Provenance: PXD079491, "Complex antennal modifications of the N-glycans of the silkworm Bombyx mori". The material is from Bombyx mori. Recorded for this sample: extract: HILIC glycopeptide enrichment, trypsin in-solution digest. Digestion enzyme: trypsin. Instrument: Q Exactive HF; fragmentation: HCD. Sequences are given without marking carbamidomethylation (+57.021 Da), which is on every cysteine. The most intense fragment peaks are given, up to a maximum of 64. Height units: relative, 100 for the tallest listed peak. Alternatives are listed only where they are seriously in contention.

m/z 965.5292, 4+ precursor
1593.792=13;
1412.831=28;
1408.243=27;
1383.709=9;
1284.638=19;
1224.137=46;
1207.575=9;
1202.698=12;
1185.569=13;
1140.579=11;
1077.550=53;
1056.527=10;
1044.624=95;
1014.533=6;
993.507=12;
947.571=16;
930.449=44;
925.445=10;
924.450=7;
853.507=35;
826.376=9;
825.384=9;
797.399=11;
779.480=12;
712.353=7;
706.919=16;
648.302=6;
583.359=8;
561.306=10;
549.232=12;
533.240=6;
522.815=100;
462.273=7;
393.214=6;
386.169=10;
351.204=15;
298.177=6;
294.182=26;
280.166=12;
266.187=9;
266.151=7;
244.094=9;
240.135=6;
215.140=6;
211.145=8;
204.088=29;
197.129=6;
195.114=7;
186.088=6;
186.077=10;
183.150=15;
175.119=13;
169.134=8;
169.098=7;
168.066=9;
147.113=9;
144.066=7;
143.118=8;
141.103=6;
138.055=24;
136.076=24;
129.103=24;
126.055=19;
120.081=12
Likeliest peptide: HSNSVSVDVSKPPSTAPPPTPAPPVPISAPPAPVPTPLR
Confidence: 0.90
Elemental formula: C175H280N46O52
Precursor mass error: +5.1 ppm
Share of listed intensity explained: 63%
Cleavages seen: 13 of 38
Order taken from the database: H1-D8, S10-K11, P12-A16, P17-T20, P21-A22, P23-V25, P26-I27, S28-A29, P31-A32, P33-V34, P35-L38
Fragment matches: {"internal-AP-CO": 141.103, "internal-AP": 169.098, "internal-PV-CO": 169.134, "y1": 175.119, "internal-PI-CO": 183.150, "internal-PP": 195.114, "internal-PV": 197.129, "internal-PI": 211.145, "internal-APP": 266.151, "internal-PIS-H2O": 280.166, "internal-PPV": 294.182, "internal-PIS": 298.177, "internal-PPPT": 393.214, "internal-PAPPV": 462.273, "y10++": 522.815, "internal-PPPTPA": 561.306, "y5": 583.359, "y14++": 706.919, "y7": 779.480, "b16++": 797.399, "b8": 826.376, "y17++": 853.507, "b9": 925.445, "y9": 947.571, "b20++": 993.507, "y10": 1044.624, "b22++": 1077.550, "b11": 1140.579, "y12": 1202.698, "b25++": 1224.137, "b29++": 1408.243, "y14": 1412.831, "b16": 1593.792}